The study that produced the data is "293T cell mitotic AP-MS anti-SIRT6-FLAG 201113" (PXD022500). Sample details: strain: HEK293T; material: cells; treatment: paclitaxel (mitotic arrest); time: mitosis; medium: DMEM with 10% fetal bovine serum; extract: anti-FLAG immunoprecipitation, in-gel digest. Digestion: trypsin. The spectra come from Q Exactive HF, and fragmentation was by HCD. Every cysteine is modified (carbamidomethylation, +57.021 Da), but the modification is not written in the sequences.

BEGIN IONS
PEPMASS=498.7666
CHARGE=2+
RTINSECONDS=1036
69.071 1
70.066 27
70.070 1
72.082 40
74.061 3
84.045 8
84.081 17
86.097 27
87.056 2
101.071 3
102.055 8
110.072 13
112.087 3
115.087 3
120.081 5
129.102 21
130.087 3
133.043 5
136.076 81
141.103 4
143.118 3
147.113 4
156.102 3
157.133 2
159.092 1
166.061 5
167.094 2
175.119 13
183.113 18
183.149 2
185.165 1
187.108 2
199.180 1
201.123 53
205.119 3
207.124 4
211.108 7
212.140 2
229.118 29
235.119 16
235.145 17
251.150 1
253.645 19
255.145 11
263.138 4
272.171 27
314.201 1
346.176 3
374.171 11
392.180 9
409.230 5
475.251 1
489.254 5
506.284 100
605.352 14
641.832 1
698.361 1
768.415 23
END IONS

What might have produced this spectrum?
EVYVPHPR - secure, 99%

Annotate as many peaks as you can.
Imm-P	70.07
Imm-V	72.08
Imm-E-H2O	84.05
a1+	102.06
Imm-H	110.07
Imm-R-NH3	112.09
Imm-Y	136.08
y1+	175.12
a2+	201.12
int PH-CO	207.12
b2-H2O+	211.11
b2+	229.12
int PH	235.12
int VY-CO	235.15
y4++	253.65
y2-NH3+	255.15
int VY	263.14
y2+	272.17
b3-H2O+	374.17
b3+	392.18
y3+	409.23
y4-NH3+	489.25
y4+	506.28
y5+	605.35
y6+	768.42

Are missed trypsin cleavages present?
Missed sites: 0.

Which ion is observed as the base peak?
The peak at m/z 506.284 is assigned to y4+, which represents the last 4 residues (PHPR), charge 1+.

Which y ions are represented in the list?
y1, y2, y3, y4, y5 and y6.